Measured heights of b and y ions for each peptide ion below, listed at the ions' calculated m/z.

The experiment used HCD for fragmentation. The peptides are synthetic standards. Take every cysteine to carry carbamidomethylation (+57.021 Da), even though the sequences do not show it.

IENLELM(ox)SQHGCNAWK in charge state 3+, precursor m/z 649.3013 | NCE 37
147.113	35	y1
243.134	100	b2
333.192	44	y2
357.177	66	b3
404.229	10	y3
436.695	8	y7^2
470.261	8	b4
518.272	11	y4
544.241	6	y9^2
599.304	3	b5
617.758	10	y10^2
674.300	12	y11^2
678.303	11	y5
735.324	46	y6
738.822	7	y12^2
795.364	5	y13^2
852.385	2	y14^2
872.383	37	y7
1000.442	4	y8
1087.474	26	y9
1234.509	6	y10
1347.593	5	y11
1476.636	2	y12

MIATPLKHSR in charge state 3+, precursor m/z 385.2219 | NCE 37
175.119	55	y1
200.109	9	y3^2
245.132	7	b2
262.151	29	y2
264.156	4	y4^2
320.698	10	y5^2
369.224	58	y6^2
399.210	78	y3
419.748	9	y7^2
527.305	100	y4
640.389	56	y5
737.442	90	y6
838.489	7	y7
909.526	6	y8

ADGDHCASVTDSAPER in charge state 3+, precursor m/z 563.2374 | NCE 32
175.119	20	y1
187.071	11	b2
201.111	15	y3^2
236.629	2	y4^2
244.093	3	b3
304.162	4	y2
359.120	1	b4
364.127	2	b7^2
388.183	3	y7^2
401.214	91	y3
407.643	8	b8^2
457.177	2	b9^2
472.251	33	y4
496.179	7	b5
507.701	11	b10^2
559.283	100	y5
565.214	4	b11^2
608.730	2	b12^2
665.296	2	y12^2
674.310	81	y6
727.246	18	b7
751.320	3	y14^2
775.358	70	y7
808.834	2	y15^2
814.278	42	b8
874.427	5	y8
913.347	20	b9
961.458	3	y9
1014.395	2	b10
1129.422	2	b11

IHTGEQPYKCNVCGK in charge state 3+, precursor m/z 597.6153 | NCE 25
204.134	2	y2
251.150	28	b2
352.198	3	b3
364.165	2	y3
433.205	1	y7^2
538.262	2	b5
563.263	6	y9^2
577.276	1	y5
627.292	3	y10^2
666.321	4	b6
691.813	2	y11^2
714.340	2	b12^2
720.324	16	y12^2
737.307	6	y6
770.848	100	y13^2
794.356	2	b13^2
839.377	4	y14^2
865.402	3	y7
926.437	1	b8
1125.518	3	y9

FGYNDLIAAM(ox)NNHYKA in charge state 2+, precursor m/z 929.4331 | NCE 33
205.097	15	b2
218.150	21	y2
368.160	20	b3
381.213	10	y3
482.203	22	b4
518.272	15	y4
597.230	41	b5
631.322	6	y11^2
632.315	13	y5
710.314	19	b6
746.358	17	y6
823.398	9	b7
893.393	21	y7
964.431	38	y8
1035.468	100	y9
1148.552	49	y10
1261.636	15	y11
1376.663	12	y12
1490.706	5	y13

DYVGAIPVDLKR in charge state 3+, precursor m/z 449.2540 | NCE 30
175.119	6	y1
279.098	27	b2
303.214	1	y2
364.227	58	y6^2
378.166	2	b3
416.298	7	y3
420.769	5	y7^2
484.798	5	y9^2
531.325	13	y4
534.332	2	y10^2
630.393	8	y5
727.446	100	y6
840.530	2	y7
968.589	3	y9

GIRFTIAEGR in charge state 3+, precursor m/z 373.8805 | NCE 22
175.119	2	y1
216.614	12	y4^2
232.140	22	y2
273.156	3	y5^2
288.169	9	b5^2
327.214	2	b3
344.711	2	b6^2
361.183	36	y3
432.220	100	y4
474.282	2	b4
475.264	9	y8^2
545.304	8	y5
575.330	37	b5
688.414	11	b6
759.451	2	b7

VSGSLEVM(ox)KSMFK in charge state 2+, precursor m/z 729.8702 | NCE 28
147.113	35	y1
187.108	17	b2
294.181	41	y2
331.161	9	b4
512.254	11	y4
564.793	9	y9^2
573.288	12	b6
608.309	15	y10^2
636.820	57	y11^2
640.349	10	y5
672.356	10	b7
680.336	100	y12^2
787.384	28	y6
886.453	32	y7
1015.495	46	y8
1128.579	11	y9
1272.633	16	y11
1312.628	23	b12

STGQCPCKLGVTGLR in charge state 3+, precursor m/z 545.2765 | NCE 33
175.119	11	y1
189.087	33	b2
223.640	2	y4^2
288.203	1	y2
345.224	13	y3
374.167	6	b4
422.274	7	y8^2
446.272	43	y4
502.289	14	y9^2
534.198	6	b5
545.341	22	y5
550.816	68	y10^2
602.362	100	y6
630.831	65	y11^2
694.860	6	y12^2
715.446	45	y7
723.371	98	y13^2
773.895	10	y14^2
791.281	2	b7
843.541	18	y8
919.376	1	b8
1003.572	10	y9
1089.482	2	b10
1100.625	36	y10
1260.655	5	y11

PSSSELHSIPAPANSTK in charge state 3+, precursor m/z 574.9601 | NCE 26
147.113	1	y1
185.092	8	b2
248.160	1	y2
309.166	4	y6^2
369.674	16	b7^2
393.211	25	y8^2
413.190	50	b8^2
469.733	25	b9^2
488.199	3	b5
518.259	1	b10^2
553.777	3	b11^2
561.799	3	y11^2
601.283	3	b6
617.325	23	y6
618.341	9	y12^2
688.362	4	y7
726.378	2	y14^2
738.342	3	b7
769.894	21	y15^2
785.415	100	y8
813.410	29	y16^2
825.374	8	b8
898.499	4	y9
938.458	9	b9
985.531	9	y10
1106.548	1	b11

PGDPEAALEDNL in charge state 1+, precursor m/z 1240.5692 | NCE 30
246.145	3	y2
270.108	64	b3
367.161	10	b4
490.214	5	y4
496.204	42	b5
567.241	68	b6
603.298	6	y5
638.278	100	b7
745.373	4	y7
751.362	44	b8
880.405	29	b9
971.468	23	y9
995.432	37	b10
1109.475	17	b11

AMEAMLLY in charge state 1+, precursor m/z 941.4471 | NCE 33
182.081	2	y1
203.085	50	b2
295.165	11	y2
332.127	100	b3
403.165	99	b4
408.249	1	y3
534.205	43	b5
647.289	23	b6
760.373	2	b7